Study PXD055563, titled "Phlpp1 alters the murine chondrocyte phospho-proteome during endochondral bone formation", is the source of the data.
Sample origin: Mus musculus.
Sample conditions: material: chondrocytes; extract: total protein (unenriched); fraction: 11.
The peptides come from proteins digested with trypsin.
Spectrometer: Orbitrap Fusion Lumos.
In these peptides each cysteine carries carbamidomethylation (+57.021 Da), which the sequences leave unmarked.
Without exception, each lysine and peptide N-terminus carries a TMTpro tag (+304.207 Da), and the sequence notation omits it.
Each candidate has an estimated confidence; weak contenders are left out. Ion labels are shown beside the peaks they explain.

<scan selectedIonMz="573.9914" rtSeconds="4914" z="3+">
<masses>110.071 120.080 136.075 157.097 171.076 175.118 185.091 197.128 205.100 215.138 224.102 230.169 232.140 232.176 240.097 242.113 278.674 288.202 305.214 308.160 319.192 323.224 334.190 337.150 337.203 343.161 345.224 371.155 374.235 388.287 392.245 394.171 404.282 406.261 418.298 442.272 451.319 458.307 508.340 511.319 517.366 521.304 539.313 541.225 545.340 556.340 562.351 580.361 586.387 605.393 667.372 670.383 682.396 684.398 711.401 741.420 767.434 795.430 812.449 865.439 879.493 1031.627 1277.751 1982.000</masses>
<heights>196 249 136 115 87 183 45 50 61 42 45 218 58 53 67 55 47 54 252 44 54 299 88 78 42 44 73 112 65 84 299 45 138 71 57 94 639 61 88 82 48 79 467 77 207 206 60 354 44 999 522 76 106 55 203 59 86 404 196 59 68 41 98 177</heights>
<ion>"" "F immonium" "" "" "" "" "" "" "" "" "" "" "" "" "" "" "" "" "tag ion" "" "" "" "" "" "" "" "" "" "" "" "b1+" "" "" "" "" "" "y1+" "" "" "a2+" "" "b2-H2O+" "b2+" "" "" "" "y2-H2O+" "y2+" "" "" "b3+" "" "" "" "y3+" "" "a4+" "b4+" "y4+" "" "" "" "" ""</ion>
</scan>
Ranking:
#1 SFQQLTMEK - near certain
Molecular formula: C64[13C]14H128N14[15N]4O22S
Calculated monoisotopic mass: 1718.9522 Da
Precursor error: +0.1 ppm
Explained intensity: 42%
Bonds covered: 8 of 8
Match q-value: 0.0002
Organism: Mus musculus
Precursor neutral mass: 1718.952 Da
Stretches of unproven order: none